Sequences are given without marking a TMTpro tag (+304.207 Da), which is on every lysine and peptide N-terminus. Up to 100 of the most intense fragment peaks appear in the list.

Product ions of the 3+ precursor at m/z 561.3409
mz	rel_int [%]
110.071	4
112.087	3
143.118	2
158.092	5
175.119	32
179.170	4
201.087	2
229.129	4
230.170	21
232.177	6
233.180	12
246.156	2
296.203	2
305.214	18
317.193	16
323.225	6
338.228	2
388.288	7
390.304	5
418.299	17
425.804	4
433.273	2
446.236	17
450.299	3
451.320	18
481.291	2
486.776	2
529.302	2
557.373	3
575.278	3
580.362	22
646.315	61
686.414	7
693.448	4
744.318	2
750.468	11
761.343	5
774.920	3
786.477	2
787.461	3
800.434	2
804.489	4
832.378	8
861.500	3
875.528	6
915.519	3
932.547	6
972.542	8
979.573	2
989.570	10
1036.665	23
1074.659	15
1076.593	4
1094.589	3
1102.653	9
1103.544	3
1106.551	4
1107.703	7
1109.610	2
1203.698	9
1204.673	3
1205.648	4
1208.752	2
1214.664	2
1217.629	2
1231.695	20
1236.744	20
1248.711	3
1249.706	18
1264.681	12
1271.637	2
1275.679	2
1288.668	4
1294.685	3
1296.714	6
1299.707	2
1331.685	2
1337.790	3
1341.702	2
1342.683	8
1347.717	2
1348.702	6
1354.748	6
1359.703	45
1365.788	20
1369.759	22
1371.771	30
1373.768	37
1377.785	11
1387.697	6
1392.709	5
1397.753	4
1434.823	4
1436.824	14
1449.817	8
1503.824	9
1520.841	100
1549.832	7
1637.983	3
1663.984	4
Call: LRETQGIEK
Certainty: secure, 99%
Modified residues: only the fixed ones
Chemical formula: C61[13C]14H130N16[15N]4O22
Calculated mass: 1681.0020 Da
Precursor mass error: -0.6 ppm
Explained intensity: 22%
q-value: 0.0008
Neutral mass: 1681.001 Da
Fragment matches: 112.087: imm. R-NH3, 305.214: intact tag, 390.304: a1, 418.299: b1, 451.320: y1, 486.776: b6-NH3++, 557.373: b2-NH3, 580.362: y2, 686.414: b3-NH3, 693.448: y3, 750.468: y4, 786.477: b4-H2O, 787.461: b4-NH3, 804.489: b4, 861.500: y5-NH3, 915.519: b5-NH3, 932.547: b5, 972.542: b6-NH3, 979.573: y6, 989.570: b6, 1074.659: a7, 1102.653: b7, 1203.698: a8, 1214.664: b8-NH3, 1231.695: b8

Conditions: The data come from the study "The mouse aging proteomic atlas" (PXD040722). Derived from Mus musculus. Experimental condition: strain: C57BL/6J; genotype: wild type; mixed in run: ages 6, 15, 24 and 30 months. The proteins had been digested by trypsin. The mass spectrometer used for acquisition was Orbitrap Fusion Lumos.